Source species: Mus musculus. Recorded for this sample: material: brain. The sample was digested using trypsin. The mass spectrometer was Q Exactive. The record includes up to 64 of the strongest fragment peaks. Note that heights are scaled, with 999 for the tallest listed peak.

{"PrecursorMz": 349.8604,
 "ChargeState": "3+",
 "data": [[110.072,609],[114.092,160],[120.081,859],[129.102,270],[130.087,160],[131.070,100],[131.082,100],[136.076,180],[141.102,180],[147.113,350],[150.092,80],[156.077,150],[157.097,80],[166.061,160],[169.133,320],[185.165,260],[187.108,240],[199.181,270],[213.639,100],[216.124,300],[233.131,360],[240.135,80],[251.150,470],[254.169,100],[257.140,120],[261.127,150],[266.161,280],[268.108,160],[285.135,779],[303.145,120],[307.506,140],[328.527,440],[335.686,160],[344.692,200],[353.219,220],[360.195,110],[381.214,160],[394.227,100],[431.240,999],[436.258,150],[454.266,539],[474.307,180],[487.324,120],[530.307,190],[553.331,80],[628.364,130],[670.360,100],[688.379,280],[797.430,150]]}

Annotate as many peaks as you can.
147.113: y1
688.379: y6
344.692: y6 2+
394.227: y7 2+
261.127: b2
360.195: b3
129.102: y1-H2O
130.087: y1-NH3
233.131: a2
328.527: p-CH4SO 3+

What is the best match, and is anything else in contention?
IM[+15.9949]VLGANWK
Confidence: 95%
Lower-ranked matches: n/a